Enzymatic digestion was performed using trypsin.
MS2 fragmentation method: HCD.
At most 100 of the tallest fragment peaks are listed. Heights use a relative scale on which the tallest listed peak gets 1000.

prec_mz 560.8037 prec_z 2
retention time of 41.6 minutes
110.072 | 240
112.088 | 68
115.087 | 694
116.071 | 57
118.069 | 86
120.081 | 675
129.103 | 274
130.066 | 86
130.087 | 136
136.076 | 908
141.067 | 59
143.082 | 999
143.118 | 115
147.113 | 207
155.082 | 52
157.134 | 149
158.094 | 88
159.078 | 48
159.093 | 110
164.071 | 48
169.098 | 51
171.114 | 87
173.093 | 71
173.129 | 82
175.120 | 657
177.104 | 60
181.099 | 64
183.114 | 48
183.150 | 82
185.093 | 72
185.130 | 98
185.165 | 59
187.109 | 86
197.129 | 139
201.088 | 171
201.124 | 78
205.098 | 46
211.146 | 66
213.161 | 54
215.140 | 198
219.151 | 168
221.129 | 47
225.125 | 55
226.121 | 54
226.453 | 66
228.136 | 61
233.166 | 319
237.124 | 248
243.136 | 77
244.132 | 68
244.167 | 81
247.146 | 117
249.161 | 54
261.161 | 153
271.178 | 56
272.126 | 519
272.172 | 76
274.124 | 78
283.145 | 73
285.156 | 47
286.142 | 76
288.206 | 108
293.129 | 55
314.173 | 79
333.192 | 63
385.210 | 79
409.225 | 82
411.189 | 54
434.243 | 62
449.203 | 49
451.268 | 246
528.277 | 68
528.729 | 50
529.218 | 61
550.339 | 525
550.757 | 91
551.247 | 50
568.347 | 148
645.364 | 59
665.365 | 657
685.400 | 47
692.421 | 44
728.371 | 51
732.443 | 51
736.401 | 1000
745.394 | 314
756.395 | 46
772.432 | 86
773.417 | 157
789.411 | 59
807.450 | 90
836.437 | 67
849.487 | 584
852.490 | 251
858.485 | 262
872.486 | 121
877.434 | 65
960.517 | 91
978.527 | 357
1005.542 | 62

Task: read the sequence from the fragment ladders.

Given a precursor m/z of 560.8037 and a charge of 2+, the neutral mass equals 1119.593 Da.

y ladder as read from the C-terminus, with water plus a proton (19.018) as the base:
y1 175.120: +156.102 = R
y2 288.206: +113.086 = L/I
y3 451.268: +163.062 = Y
y4 550.339: +99.071 = V
y5 665.365: +115.026 = D
y6 736.401: +71.036 = A
y7 849.487: +113.086 = L/I
y8 978.527: +129.040 = E
Step from the final y ion to the whole peptide (MH+): 142.07 = a mass that would fit A + A

The b series goes from the N-terminus, and its starting value is a proton (1.007):
b2 143.082: +142.075 = a mass that would fit A + A
b3 272.126: +129.044 = E
b4 385.210: +113.084 = L/I

That gives <gap 142.075>ELADVYLR; these steps do not settle the rest. L = Leu or Ile.

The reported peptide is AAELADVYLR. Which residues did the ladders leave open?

142.075: AA, 142.074 by calculation
Whole peptide: calculated 1119.592 Da, measured 1119.593.

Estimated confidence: 99%
Peak annotations: 112.088 -> R-NH3 immonium, 115.087 -> a2, 136.076 -> Y immonium, 143.082 -> b2, 157.134 -> internal LA-CO, 158.094 -> y1-NH3, 173.093 -> internal AE-CO, 175.120 -> y1, 185.130 -> internal LA, 201.088 -> internal AE, 215.140 -> internal EL-CO, 225.125 -> internal EL-H2O, 243.136 -> internal EL, 244.132 -> a3, 271.178 -> y2-NH3, 272.126 -> b3, 286.142 -> internal ADV, 288.206 -> y2, 314.173 -> internal AEL, 385.210 -> b4, 434.243 -> y3-NH3, 449.203 -> internal ADVY, 451.268 -> y3, 550.339 -> y4, 665.365 -> y5, 736.401 -> y6, 849.487 -> y7, 960.517 -> y8-H2O, 978.527 -> y8